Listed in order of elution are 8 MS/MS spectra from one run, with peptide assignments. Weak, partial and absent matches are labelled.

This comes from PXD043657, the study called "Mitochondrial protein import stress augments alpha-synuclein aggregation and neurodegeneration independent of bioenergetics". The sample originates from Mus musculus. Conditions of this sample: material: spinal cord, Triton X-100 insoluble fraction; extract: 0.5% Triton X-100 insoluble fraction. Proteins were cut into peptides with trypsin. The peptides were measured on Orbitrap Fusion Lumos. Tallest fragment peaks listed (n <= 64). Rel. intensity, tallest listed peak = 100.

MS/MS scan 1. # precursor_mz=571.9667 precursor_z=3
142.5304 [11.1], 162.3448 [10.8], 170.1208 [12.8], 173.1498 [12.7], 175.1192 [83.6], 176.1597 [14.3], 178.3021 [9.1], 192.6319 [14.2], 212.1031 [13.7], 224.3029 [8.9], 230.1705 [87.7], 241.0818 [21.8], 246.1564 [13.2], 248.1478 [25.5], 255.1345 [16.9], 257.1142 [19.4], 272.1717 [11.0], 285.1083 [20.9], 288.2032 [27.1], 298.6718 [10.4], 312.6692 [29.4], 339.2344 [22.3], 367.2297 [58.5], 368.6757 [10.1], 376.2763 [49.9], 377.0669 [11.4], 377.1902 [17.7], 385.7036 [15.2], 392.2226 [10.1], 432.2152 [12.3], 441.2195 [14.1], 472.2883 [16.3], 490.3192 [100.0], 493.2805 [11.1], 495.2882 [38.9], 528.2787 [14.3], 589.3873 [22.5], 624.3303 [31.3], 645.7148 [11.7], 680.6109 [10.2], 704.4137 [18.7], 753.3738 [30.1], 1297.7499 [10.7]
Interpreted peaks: 490.3192 y2, 230.1705 tag ion, 367.2297 b1, 376.2763 y1, 495.2882 b2, 624.3303 b3, 753.3738 b4, 312.6692 b3++, 248.1478 b2++, 589.3873 y3, 339.2344 a1, 704.4137 y4, 377.1902 b4++, 441.2195 b5++, 432.2152 b5-H2O++, 368.6757 b4-NH3++
First choice: [+229.1629]-HQEEQEDVNK[+229.1629] (confidence 0.99)

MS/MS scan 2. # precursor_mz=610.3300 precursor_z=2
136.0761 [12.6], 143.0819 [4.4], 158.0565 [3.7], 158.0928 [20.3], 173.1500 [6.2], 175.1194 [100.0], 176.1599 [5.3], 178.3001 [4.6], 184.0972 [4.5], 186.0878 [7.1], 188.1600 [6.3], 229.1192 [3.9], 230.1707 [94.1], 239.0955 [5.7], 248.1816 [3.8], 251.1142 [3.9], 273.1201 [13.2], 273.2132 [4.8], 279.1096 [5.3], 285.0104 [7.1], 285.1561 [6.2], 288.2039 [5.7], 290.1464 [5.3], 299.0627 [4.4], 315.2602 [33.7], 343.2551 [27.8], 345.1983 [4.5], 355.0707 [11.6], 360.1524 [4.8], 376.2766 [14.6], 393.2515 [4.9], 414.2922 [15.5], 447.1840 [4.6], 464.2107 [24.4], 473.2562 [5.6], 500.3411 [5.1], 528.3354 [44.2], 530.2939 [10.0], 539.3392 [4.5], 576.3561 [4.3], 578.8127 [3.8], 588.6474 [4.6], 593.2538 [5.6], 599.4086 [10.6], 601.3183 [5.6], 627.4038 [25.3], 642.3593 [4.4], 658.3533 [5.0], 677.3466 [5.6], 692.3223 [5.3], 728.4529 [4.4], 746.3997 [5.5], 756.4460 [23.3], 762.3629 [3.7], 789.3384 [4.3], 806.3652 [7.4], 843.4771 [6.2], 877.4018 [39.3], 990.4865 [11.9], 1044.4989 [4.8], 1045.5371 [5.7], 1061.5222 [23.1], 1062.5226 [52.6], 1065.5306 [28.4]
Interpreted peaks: 175.1194 y1, 230.1707 tag ion, 528.3354 b3, 877.4018 y8, 315.2602 a1, 343.2551 b1, 627.4038 b4, 464.2107 y4, 756.4460 b5, 158.0928 y1-NH3, 414.2922 b2, 273.1201 y2-NH3, 599.4086 a4, 806.3652 y7, 186.0878 internal AN, 285.1561 internal ANV, 843.4771 b6, 1045.5371 b8, 593.2538 y5, 601.3183 parent-H2O++, 290.1464 y2, 692.3223 y6, 500.3411 a3, 360.1524 y3-NH3, 447.1840 y4-NH3, 728.4529 a5, 789.3384 y7-NH3, 229.1192 internal VE
First choice: [+229.1629]-IANVESSDR (confidence 0.99)

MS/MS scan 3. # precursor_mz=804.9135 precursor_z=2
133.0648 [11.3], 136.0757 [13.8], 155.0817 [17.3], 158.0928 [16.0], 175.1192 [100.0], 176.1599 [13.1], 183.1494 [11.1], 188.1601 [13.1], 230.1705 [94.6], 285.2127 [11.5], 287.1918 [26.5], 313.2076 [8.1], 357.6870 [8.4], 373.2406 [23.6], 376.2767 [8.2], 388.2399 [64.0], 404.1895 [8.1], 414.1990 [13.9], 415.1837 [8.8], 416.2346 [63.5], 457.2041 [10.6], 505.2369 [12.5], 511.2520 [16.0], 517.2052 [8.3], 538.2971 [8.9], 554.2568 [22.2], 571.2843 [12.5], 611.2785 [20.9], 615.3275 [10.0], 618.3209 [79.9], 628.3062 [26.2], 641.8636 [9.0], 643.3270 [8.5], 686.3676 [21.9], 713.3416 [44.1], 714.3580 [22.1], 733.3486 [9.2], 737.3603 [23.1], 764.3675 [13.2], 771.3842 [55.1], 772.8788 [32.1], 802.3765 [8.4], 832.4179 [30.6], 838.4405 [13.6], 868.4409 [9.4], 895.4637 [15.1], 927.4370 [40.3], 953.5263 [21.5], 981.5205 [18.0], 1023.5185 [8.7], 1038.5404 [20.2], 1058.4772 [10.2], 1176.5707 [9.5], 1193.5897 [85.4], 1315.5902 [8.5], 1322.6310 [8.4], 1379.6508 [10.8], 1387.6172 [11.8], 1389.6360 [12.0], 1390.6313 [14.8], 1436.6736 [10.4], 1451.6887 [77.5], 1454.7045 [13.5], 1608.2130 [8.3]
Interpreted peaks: 175.1192 y1, 230.1705 tag ion, 1193.5897 y13, 388.2399 a2, 416.2346 b2, 771.3842 b7, 287.1918 b1, 628.3062 y6, 554.2568 y5-NH3, 714.3580 b6, 686.3676 a6, 953.5263 a9, 611.2785 y6-NH3, 1038.5404 b10, 981.5205 b9, 155.0817 internal GP, 158.0928 y1-NH3, 895.4637 y9, 838.4405 y8, 571.2843 y5, 457.2041 y4-NH3, 615.3275 a5, 1176.5707 y13-NH3, 868.4409 b8, 1023.5185 y11, 643.3270 b5, 1322.6310 y14
First choice: [+229.1629]-GEP[+15.9949]GGAGPIGPP[+15.9949]GER (confidence 0.75)

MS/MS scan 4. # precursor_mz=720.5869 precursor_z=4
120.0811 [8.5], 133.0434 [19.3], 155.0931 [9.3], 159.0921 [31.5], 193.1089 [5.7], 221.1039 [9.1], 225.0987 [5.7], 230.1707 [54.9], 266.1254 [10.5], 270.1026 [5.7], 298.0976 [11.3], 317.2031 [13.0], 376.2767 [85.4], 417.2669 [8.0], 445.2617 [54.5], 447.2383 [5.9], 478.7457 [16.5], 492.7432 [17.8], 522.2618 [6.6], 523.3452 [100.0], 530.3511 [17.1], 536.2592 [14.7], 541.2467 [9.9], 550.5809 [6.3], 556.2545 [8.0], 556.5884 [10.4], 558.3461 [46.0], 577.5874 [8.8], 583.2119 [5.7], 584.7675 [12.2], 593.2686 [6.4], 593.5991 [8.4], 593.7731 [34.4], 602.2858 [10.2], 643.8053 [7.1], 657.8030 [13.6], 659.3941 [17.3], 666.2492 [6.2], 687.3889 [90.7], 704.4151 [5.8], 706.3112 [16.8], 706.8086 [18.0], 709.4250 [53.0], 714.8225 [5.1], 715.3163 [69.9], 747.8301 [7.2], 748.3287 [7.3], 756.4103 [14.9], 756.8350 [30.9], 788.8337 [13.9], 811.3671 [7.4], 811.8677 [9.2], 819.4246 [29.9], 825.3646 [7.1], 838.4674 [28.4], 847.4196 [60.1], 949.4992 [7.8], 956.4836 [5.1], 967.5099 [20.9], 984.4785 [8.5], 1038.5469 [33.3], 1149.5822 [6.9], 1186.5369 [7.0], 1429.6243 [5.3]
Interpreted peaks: 523.3452 y2, 687.3889 b4, 376.2767 y1, 715.3163 b10++, 847.4196 b5, 230.1707 tag ion, 445.2617 b2, 709.4250 y3, 558.3461 b3, 593.7731 b8++, 1038.5469 y6, 159.0921 immonium W, 819.4246 a5, 838.4674 y4, 967.5099 y5, 133.0434 immonium C(cam), 706.8086 b10-NH3++, 492.7432 b6++, 659.3941 a4, 530.3511 a3, 706.3112 b10-H2O++, 536.2592 b7++, 788.8337 b11++, 657.8030 b9++, 317.2031 b1, 584.7675 b8-H2O++, 298.0976 internal C[+57.0215]H, 266.1254 internal HQ, 984.4785 b6, 120.0811 immonium F, 417.2669 a2, 949.4992 y5-H2O, 1186.5369 b8, 1149.5822 y7-NH3, 270.1026 internal C[+57.0215]H-CO, 225.0987 internal HS, 1429.6243 b10, 956.4836 a6
First choice: [+229.1629]-SQLEC[+57.0215]HSDQN[+0.9840]M[+15.9949]HQAEEWFK[+229.1629] (confidence 0.98)

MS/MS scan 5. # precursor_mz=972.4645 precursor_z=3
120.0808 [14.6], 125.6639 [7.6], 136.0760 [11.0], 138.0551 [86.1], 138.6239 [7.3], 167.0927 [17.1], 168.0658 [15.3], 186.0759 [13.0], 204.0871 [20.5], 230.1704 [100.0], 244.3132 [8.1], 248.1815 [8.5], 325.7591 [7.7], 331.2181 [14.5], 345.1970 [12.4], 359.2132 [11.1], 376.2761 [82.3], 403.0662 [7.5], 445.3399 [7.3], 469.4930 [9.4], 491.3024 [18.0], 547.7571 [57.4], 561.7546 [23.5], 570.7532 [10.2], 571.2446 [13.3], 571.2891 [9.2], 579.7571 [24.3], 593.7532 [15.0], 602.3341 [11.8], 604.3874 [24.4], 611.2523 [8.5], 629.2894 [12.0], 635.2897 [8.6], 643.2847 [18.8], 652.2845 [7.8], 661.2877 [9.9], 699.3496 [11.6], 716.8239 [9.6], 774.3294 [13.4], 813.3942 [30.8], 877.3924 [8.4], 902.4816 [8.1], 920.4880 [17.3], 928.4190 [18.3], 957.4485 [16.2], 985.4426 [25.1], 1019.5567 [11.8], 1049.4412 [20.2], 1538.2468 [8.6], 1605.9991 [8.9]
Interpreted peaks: 230.1704 tag ion, 376.2761 y1, 813.3942 b5-CH4SO, 985.4426 b7-CH4SO, 604.3874 y3, 1049.4412 b7, 928.4190 b6-CH4SO, 491.3024 y2, 920.4880 y6, 593.7532 b8++, 120.0808 immonium F, 331.2181 a1, 1019.5567 y7, 699.3496 b4-CH4SO, 359.2132 b1, 136.0760 immonium Y, 571.2891 b3-CH4SO, 635.2897 b3, 877.3924 b5, 902.4816 y6-H2O
First choice: [+229.1629]-EM[+15.9949]EQNN[+0.9840]GHYFDTAIVNSDLDK[+229.1629] (confidence 0.90)

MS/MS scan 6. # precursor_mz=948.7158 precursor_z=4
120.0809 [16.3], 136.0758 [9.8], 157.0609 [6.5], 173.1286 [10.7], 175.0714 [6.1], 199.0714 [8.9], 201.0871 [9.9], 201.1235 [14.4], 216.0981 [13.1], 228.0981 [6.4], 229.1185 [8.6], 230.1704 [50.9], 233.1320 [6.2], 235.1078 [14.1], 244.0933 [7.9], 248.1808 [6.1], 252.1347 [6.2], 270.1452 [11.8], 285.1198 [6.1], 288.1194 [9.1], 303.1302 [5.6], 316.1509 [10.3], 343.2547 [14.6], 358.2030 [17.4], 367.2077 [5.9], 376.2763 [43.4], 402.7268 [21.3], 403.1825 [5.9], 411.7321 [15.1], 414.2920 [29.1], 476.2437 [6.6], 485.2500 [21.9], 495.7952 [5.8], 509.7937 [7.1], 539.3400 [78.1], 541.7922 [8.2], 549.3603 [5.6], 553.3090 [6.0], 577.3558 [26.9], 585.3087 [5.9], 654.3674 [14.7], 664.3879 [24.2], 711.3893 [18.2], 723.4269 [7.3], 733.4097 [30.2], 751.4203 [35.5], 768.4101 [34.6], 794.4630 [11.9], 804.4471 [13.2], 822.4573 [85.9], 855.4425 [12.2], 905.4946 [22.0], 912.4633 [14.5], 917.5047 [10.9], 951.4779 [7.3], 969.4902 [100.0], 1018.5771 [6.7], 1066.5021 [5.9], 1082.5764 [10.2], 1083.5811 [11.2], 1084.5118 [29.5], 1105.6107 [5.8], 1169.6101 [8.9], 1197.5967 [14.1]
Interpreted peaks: 969.4902 b7, 822.4573 b6, 539.3400 y2, 230.1704 tag ion, 376.2763 y1, 751.4203 b5, 768.4101 y5, 733.4097 b5-H2O, 1084.5118 y9, 414.2920 b2, 577.3558 b3, 664.3879 b4, 905.4946 b7-CH4SO, 485.2500 y8++, 711.3893 y4, 120.0809 immonium F, 654.3674 y3, 343.2547 b1, 912.4633 y7, 201.1235 internal LS, 235.1078 internal AY, 1197.5967 y10, 804.4471 b6-H2O, 216.0981 internal SQ, 855.4425 y6, 794.4630 a6, 1083.5811 b8 isotope, 173.1286 internal LS-CO, 316.1509 internal SLD, 1082.5764 b8, 201.0871 internal AE, 136.0758 immonium Y, 288.1194 internal SAE, 1169.6101 b9, 229.1185 internal LD, 723.4269 a5, 951.4779 b7-H2O, 1018.5771 b8-CH4SO, 476.2437 y8-H2O++, 157.0609 internal SS-H2O, 285.1198 internal SQS-H2O, 175.0714 internal SS, 1066.5021 y9-H2O, 403.1825 internal SSLD, 1105.6107 b9-CH4SO, 549.3603 a3, 303.1302 internal SQS
First choice: [+229.1629]-LAYSSAM[+15.9949]LSSAESSLDFSQSSSLLN[+0.9840]GGSGGDYK[+229.1629] (confidence 0.90)

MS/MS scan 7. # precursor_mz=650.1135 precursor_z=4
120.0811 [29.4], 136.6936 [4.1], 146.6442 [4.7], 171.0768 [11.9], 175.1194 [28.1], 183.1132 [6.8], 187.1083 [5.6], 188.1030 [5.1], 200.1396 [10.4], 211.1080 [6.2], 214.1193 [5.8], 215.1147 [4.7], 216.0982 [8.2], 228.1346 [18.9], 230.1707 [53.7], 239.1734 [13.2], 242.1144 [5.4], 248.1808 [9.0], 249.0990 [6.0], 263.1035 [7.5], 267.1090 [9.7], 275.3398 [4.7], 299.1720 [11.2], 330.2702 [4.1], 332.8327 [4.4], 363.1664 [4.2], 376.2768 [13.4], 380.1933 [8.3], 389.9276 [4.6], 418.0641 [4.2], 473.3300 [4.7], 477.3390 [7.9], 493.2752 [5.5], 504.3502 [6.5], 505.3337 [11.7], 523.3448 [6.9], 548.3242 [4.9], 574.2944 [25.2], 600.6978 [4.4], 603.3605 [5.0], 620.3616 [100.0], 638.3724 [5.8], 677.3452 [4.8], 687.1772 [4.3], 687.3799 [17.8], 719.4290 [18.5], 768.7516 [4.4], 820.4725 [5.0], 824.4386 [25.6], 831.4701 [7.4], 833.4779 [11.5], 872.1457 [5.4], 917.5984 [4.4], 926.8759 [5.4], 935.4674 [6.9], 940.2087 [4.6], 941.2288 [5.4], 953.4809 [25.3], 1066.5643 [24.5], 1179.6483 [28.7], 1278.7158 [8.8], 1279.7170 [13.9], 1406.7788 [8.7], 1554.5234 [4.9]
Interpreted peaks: 620.3616 b3, 230.1707 tag ion, 120.0811 immonium F, 1179.6483 y10, 175.1194 y1, 824.4386 y7, 953.4809 y8, 574.2944 y5, 1066.5643 y9, 228.1346 internal VQ, 719.4290 b4, 687.3799 y6, 505.3337 b2, 833.4779 b5, 299.1720 internal AVQ, 200.1396 internal VQ-CO, 267.1090 internal EH, 1278.7158 y11, 1406.7788 y12, 380.1933 internal IEH, 216.0982 internal NT, 477.3390 a2, 263.1035 internal FD, 935.4674 y8-H2O, 249.0990 internal EH-H2O, 214.1193 internal VN, 493.2752 internal LIEH, 188.1030 internal NT-CO, 330.2702 a1
First choice: K[+229.1629]FDVNTSAVQVLIEHIGNLDR (confidence 0.90); [+229.1629]-KFDVNTSAVQVLIEHIGNLDR (confidence 0.05)

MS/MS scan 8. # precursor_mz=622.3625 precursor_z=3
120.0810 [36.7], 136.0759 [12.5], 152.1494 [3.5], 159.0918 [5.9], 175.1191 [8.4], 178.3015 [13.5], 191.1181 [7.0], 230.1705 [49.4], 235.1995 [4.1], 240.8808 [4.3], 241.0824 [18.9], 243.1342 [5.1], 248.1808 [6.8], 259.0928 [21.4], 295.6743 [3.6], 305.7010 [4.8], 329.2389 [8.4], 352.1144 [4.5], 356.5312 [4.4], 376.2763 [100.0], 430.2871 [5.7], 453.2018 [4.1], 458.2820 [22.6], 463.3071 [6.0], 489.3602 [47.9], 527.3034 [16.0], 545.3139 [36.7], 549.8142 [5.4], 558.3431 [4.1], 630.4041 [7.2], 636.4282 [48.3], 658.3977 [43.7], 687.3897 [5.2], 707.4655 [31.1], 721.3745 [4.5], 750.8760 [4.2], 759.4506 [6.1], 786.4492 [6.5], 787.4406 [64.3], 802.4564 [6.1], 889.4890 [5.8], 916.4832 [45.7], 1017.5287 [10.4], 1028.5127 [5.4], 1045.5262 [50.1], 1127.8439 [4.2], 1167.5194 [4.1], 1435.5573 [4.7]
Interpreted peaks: 376.2763 y1, 787.4406 b5, 1045.5262 b7, 230.1705 tag ion, 636.4282 y3, 489.3602 y2, 916.4832 b6, 658.3977 b4, 545.3139 b3, 120.0810 immonium F, 707.4655 y4, 458.2820 b2, 259.0928 internal Q[+0.9840]E, 241.0824 internal Q[+0.9840]E-H2O, 527.3034 b3-H2O, 1017.5287 a7, 329.2389 b1, 630.4041 a4, 759.4506 a5, 430.2871 a2, 243.1342 internal LQ[+0.9840]
First choice: [+229.1629]-VESLQ[+0.9840]EEIAFLK[+229.1629] (confidence 0.99)